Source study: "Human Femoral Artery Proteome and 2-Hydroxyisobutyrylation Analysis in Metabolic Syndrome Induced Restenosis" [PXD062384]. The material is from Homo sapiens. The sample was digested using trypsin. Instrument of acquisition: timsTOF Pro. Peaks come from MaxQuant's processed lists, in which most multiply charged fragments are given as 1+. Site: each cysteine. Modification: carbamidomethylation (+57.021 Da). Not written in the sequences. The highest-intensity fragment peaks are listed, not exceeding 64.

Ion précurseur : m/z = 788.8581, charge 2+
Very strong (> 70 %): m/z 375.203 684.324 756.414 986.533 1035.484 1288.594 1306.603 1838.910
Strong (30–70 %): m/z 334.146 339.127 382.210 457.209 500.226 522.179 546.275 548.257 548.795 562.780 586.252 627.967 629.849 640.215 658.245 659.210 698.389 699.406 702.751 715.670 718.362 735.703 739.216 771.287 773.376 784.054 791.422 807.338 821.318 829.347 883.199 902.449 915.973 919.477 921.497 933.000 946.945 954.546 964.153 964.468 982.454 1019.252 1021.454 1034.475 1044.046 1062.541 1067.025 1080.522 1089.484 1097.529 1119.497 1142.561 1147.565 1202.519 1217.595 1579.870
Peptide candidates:
1. QVFPGLNYCTSGAY	0.45
Assigned peaks:
- 658.25: y6
- 821.32: y7
- 1202.52: y11
- 375.20: b3
- 756.41: b7
- 919.48: b8
- 902.45: b8-NH3
- 1306.60: b12-H2O